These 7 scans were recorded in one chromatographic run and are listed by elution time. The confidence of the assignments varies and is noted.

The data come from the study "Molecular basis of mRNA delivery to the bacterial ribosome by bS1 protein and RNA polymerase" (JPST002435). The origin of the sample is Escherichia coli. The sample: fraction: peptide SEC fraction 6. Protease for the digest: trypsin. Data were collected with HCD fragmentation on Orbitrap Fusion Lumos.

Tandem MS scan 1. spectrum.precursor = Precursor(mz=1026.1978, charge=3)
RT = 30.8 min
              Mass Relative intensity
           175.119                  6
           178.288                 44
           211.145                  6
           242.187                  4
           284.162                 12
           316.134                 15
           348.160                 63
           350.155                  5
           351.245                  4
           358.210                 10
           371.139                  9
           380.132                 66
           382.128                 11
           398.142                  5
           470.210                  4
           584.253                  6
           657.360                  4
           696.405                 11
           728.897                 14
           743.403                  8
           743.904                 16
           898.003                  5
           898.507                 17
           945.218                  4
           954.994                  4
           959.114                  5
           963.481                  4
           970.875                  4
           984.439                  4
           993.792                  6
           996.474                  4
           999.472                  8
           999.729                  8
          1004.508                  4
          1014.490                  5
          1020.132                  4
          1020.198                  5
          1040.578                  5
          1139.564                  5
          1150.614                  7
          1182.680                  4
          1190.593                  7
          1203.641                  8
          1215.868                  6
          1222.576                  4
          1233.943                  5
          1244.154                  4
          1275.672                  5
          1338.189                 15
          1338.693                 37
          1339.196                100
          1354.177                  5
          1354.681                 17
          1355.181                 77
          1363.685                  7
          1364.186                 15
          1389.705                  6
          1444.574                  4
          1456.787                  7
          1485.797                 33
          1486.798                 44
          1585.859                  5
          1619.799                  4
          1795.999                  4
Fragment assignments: 1339.196 = y25²⁺+2i, 1338.693 = y25²⁺+i, 1338.189 = y25²⁺, 728.897 = y14²⁺, 696.405 = y6, 358.210 = y3, 1203.641 = y11, 1190.593 = b23²⁺, 1456.787 = y14, 1389.705 = b13, 1020.198 = prec-NH3³⁺, 1040.578 = y10, 1619.799 = b15, 1244.154 = y23²⁺
Sequences that fit: {"VTVTGMGM[+15.9949]VMRPITEPGVYSSGIPLQPNK at M+1": 0.45, "VTVTGMGMVM[+15.9949]RPITEPGVYSSGIPLQPNK at M+1": 0.30, "VTVTGM[+15.9949]GMVMRPITEPGVYSSGIPLQPNK at M+1": 0.05}
Observed mass: 3075.572 Da (M+1 peak)

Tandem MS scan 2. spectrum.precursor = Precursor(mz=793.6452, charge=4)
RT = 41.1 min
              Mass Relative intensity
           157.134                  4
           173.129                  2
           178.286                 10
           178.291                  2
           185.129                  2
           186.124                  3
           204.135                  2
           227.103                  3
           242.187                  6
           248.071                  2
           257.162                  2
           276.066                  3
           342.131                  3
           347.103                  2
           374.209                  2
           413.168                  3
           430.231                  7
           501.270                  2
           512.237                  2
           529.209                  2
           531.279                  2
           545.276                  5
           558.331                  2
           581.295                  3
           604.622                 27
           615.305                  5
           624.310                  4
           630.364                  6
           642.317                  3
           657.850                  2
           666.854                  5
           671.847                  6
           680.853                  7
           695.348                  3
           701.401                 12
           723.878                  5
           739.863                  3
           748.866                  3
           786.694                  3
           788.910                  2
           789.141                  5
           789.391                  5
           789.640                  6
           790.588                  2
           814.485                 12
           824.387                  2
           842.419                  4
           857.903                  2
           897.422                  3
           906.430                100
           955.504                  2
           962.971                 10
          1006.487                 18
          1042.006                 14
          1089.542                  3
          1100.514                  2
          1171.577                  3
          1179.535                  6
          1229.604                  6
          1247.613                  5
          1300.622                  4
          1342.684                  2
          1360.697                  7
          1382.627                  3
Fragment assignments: 906.430 = y17²⁺, 604.622 = y17³⁺, 1006.487 = y19²⁺, 1042.006 = y20²⁺, 814.485 = b8, 701.401 = b7, 962.971 = y18²⁺, 430.231 = y4, 680.853 = b13²⁺, 1360.697 = b13, 671.847 = b13-H2O²⁺, 630.364 = b6, 1229.604 = b12-H2O, 789.640 = prec-NH3⁴⁺+i, 1179.535 = y22²⁺, 615.305 = b12-H2O²⁺, 789.391 = prec-NH3⁴⁺, 1247.613 = b12, 789.141 = prec-H2O⁴⁺, 545.276 = b10²⁺, 842.419 = y8, 1300.622 = y12, 624.310 = b12²⁺, 157.134 = LA-CO internal, 342.131 = PED internal, 695.348 = y7, 186.124 = y2-H2O, 413.168 = PEDA internal, 227.103 = PE internal, 1089.542 = b10, 786.694 = y22³⁺, 897.422 = y17-H2O²⁺, 642.317 = y18³⁺, 1171.577 = y11, 276.066 = N[+0.9840]C[+57.0215] internal, 512.237 = PEDAV internal, 1342.684 = b13-H2O, 857.903 = y16²⁺, 204.135 = y2, 1100.514 = b21-NH3²⁺, 824.387 = y23³⁺, 374.209 = PYL internal, 558.331 = PYLAL internal, 347.103 = N[+0.9840]C[+57.0215]A internal, 955.504 = y9, 257.162 = b3, 185.129 = LA internal, 501.270 = y5, 248.071 = N[+0.9840]C[+57.0215]-CO internal
Sequences that fit: {"AGKPYLALN[+0.9840]C[+57.0215]ASIPEDAVESELFGHAPEGK": 0.90}
Modifications: deamidation on N9 and carbamidomethylation on C10 | Intensity explained: 87% | Observed mass: 3170.552 Da

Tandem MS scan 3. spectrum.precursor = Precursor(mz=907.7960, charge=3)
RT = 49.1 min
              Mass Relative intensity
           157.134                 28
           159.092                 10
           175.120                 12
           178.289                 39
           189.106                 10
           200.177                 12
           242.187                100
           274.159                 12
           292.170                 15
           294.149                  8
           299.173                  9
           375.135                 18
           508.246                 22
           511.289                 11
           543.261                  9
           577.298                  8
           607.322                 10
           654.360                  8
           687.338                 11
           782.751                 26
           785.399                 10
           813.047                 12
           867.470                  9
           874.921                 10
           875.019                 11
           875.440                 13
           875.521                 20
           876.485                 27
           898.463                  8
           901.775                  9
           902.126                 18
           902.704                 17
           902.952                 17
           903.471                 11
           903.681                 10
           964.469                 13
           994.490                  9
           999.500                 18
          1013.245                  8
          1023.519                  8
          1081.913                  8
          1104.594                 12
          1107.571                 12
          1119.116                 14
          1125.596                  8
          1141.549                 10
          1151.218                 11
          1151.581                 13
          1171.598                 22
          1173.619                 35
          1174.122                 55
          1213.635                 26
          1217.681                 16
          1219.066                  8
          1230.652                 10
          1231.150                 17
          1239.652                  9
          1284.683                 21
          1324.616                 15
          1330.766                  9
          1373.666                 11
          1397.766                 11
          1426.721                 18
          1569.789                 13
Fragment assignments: 1174.122 = y20²⁺+i, 1173.619 = y20²⁺, 1213.635 = y10, 375.135 = b4, 875.440 = y7, 1151.581 = b11, 1569.789 = y13, 175.120 = y1, 1373.666 = y11, 687.338 = y11²⁺, 607.322 = y10²⁺, 785.399 = y13²⁺, 1023.519 = b10
Sequences that fit: {"MAGDPPDILIQPVC[+57.0215]PQISTLDFHR at M+1": 0.90}
Modifications: carbamidomethylation on C14 | Intensity explained: 23% | Observed mass: 2720.366 Da (M+1 peak)

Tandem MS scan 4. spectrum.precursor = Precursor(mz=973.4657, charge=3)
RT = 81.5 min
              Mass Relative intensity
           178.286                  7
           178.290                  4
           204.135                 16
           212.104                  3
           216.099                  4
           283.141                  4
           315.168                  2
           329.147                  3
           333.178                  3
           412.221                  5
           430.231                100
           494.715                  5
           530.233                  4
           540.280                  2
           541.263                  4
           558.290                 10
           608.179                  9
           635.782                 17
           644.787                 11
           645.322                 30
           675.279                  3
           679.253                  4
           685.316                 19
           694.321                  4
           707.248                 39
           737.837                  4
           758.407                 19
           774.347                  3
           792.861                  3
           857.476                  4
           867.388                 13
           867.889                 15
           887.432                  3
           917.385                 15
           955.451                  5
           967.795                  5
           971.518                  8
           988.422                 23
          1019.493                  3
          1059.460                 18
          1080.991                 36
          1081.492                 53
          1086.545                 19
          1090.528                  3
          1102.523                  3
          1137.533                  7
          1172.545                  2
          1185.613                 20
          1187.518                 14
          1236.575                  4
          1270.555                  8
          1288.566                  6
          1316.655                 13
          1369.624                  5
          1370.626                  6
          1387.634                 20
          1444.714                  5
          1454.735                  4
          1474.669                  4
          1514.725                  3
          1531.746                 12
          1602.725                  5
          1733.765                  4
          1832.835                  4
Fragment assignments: 430.231 = y4, 1081.492 = b20²⁺+i, 707.248 = b6, 1080.991 = b20²⁺, 645.322 = y6, 988.422 = b9, 1387.634 = b13, 1185.613 = y11, 758.407 = y7, 1086.545 = y10, 685.316 = b13-H2O²⁺, 1059.460 = b10, 635.782 = b12-H2O²⁺, 204.135 = y2, 917.385 = b8, 867.889 = b16²⁺+i, 1187.518 = b11, 1316.655 = y12, 867.388 = b16²⁺, 1531.746 = y14, 644.787 = b12²⁺, 558.290 = y5, 608.179 = b5, 971.518 = y9, 1270.555 = b12-H2O, 1137.533 = b21²⁺, 1288.566 = b12, 1370.626 = b13-H2O+i, 1369.624 = b13-H2O, 967.795 = prec-NH3³⁺, 494.715 = b9²⁺, 412.221 = y4-H2O, 1602.725 = b15, 1444.714 = y13, 541.263 = y5-NH3, 679.253 = a6, 216.099 = SQ internal, 530.233 = b10²⁺, 1236.575 = b23-NH3²⁺, 857.476 = y8, 1474.669 = b14, 694.321 = b13²⁺, 1832.835 = b17, 737.837 = b14²⁺, 1733.765 = b16, 329.147 = VDN internal, 792.861 = b15-H2O²⁺, 1514.725 = y14-NH3, 333.178 = y3, 315.168 = y3-H2O, 1172.545 = b22-NH3²⁺, 540.280 = y5-H2O
Sequences that fit: {"C[+39.9949]PDHDVPLAAQTVSQMVDNVLSQPEGK": 0.70}
Observed mass: 2917.375 Da

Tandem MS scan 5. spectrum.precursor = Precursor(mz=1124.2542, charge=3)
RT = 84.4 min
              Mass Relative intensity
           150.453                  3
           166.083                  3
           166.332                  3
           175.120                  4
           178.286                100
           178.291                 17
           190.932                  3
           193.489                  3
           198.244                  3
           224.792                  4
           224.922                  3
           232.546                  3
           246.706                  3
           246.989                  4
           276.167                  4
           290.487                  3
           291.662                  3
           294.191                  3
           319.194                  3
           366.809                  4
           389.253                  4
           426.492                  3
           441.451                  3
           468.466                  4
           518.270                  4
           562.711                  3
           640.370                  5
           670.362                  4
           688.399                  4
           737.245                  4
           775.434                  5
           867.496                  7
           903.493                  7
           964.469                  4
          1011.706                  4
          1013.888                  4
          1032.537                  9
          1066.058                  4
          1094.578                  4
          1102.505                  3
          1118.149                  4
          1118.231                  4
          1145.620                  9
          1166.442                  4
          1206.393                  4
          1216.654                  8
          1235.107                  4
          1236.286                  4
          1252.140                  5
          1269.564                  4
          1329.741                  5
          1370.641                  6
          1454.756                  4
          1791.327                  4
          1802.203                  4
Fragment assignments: 1145.620 = y10, 1032.537 = y9, 1216.654 = y11, 903.493 = y8, 867.496 = b9, 775.434 = y7, 640.370 = b7, 1252.140 = y22²⁺, 1329.741 = y12, 688.399 = y6, 175.120 = y1, 1066.058 = y19²⁺, 389.253 = y3, 276.167 = y2
Sequences that fit: {"AEIAAIALNPQM[+15.9949]PDFNNTILALEQSGELLTR at M+1": 0.85}
Modifications: oxidation on M12 | Intensity explained: 24% | Observed mass: 3369.741 Da (M+1 peak)

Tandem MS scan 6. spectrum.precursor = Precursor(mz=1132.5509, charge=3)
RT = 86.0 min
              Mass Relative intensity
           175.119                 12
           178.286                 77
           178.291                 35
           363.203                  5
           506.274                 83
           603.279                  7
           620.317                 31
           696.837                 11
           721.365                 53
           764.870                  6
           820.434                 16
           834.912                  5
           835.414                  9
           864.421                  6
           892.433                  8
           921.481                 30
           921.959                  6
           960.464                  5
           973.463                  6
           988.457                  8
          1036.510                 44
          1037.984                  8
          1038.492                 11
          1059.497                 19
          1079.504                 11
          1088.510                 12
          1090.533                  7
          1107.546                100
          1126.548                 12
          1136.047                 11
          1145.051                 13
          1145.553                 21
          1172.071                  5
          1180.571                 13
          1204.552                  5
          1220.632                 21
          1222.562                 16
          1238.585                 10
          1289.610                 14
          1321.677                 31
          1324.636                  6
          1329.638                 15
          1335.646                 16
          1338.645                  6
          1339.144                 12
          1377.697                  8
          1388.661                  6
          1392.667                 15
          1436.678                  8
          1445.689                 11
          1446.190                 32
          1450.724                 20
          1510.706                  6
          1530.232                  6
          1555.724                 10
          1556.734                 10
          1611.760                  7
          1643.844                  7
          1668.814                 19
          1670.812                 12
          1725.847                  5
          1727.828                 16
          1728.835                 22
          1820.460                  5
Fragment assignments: 1107.546 = y10, 506.274 = y4, 721.365 = y6, 1036.510 = y9, 1446.190 = b27²⁺+i, 620.317 = y5, 1321.677 = y12, 921.481 = y8, 1728.835 = y16+i, 1145.553 = b21²⁺+i, 1220.632 = y11, 1450.724 = y13, 1668.814 = b15, 1059.497 = b10, 1222.562 = b11, 1727.828 = y16, 820.434 = y7, 1335.646 = b12, 1392.667 = b13, 1329.638 = b25-NH3²⁺, 1180.571 = b22²⁺, 1145.051 = b21²⁺, 175.119 = y1, 1126.548 = prec-H2O³⁺, 1670.812 = y15, 1088.510 = b20²⁺, 1136.047 = b21-H2O²⁺, 1445.689 = b27²⁺, 1079.504 = b20-H2O²⁺, 1038.492 = b19²⁺+i, 696.837 = b13²⁺, 1556.734 = b14+i, 1555.724 = b14, 835.414 = b15²⁺+i, 988.457 = b9, 1436.678 = b27-H2O²⁺, 1037.984 = b19²⁺, 864.421 = y16²⁺, 973.463 = b18²⁺, 1388.661 = b26²⁺, 960.464 = a9, 1725.847 = b16, 1204.552 = b11-H2O, 834.912 = b15²⁺
Sequences that fit: {"MLN[+0.9840]GSHSFLAYLGYLGGYETIADTVTNPAYR": 0.85}
Modifications: deamidation on N3 | Intensity explained: 78% | Observed mass: 3394.631 Da

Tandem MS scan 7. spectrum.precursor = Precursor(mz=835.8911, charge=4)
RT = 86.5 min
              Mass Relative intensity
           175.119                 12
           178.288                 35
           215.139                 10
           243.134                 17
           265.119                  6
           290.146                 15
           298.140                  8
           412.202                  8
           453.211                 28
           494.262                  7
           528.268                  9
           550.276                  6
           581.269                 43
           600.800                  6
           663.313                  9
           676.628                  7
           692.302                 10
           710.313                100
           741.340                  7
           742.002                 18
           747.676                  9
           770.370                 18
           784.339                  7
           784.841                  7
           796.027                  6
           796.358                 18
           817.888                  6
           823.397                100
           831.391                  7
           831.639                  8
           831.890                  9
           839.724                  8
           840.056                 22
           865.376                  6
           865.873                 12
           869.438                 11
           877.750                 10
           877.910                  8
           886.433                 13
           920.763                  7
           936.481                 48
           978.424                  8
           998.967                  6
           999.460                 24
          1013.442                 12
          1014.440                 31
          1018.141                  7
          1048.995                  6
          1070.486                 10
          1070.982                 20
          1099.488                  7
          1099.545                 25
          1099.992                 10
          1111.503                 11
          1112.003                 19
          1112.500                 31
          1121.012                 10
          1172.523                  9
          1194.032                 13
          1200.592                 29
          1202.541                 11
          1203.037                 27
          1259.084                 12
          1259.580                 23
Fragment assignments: 823.397 = y6, 710.313 = y5, 936.481 = y7, 581.269 = y4, 1200.592 = y9, 453.211 = y3, 1099.545 = y8, 999.460 = y16²⁺, 770.370 = b7, 243.134 = b2, 290.146 = y2, 175.119 = y1, 869.438 = b8, 215.139 = a2, 692.302 = y5-H2O, 831.890 = prec-NH3⁴⁺+i, 1172.523 = y19²⁺, 528.268 = b5, 412.202 = y6²⁺, 831.639 = prec-NH3⁴⁺, 298.140 = PEA internal, 831.391 = prec-H2O⁴⁺, 1048.995 = y17²⁺, 600.800 = y9²⁺, 550.276 = y8²⁺, 265.119 = TY internal
Sequences that fit: {"IEDGINQVQC[+57.0215]SVAEYPEAITYLLEQYDR with an aluminium ion in place of three protons (+23.958 Da); the site is not settled": 0.90}
Observed mass: 3339.535 Da